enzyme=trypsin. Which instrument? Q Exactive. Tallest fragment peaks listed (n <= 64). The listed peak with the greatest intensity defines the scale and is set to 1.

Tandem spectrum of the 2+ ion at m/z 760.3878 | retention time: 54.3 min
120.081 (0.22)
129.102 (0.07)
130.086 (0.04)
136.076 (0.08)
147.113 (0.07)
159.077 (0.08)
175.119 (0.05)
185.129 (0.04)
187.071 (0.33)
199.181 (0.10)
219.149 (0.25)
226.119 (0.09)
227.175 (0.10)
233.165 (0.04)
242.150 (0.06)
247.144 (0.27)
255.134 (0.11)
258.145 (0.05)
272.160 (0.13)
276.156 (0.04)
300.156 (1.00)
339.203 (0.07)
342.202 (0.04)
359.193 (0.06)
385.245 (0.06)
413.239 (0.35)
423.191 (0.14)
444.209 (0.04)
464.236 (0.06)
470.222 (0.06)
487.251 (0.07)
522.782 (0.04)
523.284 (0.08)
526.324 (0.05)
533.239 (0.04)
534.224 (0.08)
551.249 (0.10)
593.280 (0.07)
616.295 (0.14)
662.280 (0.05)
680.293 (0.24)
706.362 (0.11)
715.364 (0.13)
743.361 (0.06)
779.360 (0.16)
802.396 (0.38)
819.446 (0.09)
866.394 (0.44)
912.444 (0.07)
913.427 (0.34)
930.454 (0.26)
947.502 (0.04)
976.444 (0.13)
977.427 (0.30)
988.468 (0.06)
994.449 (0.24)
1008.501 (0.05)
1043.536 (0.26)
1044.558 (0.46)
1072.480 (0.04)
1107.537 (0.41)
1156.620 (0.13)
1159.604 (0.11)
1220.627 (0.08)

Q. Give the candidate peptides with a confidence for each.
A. DALLLQSVEQM[Oxidation]EK [secure, 99%]

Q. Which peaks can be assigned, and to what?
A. 147.11 = y1, 276.16 = y2, 423.19 = y3, 551.25 = y4, 680.29 = y5, 779.36 = y6, 866.39 = y7, 994.45 = y8, 1107.54 = y9, 1220.63 = y10, 187.07 = b2, 300.16 = b3, 413.24 = b4, 526.32 = b5, 129.10 = y1-18, 130.09 = y1-17, 258.15 = y2-18, 359.19 = y3-64, 487.25 = y4-64, 533.24 = y4-18, 534.22 = y4-17, 616.30 = y5-64, 662.28 = y5-18, 715.36 = y6-64, 802.40 = y7-64, 930.45 = y8-64, 976.44 = y8-18, 977.43 = y8-17, 1043.54 = y9-64, 1156.62 = y10-64, 159.08 = a2, 272.16 = a3, 385.25 = a4, 185.13 = int. AL, 199.18 = int. LL-28, 227.18 = int. LL, 242.15 = int. LQ, 444.21 = int. QSVE
Likely co-fragmented peptide: VFINPQIIETSEK (2+), giving 247.14 = b2, 464.24 = y4, 593.28 = y5, 706.36 = y6, 819.45 = y7, 947.50 = y8, 1044.56 = y9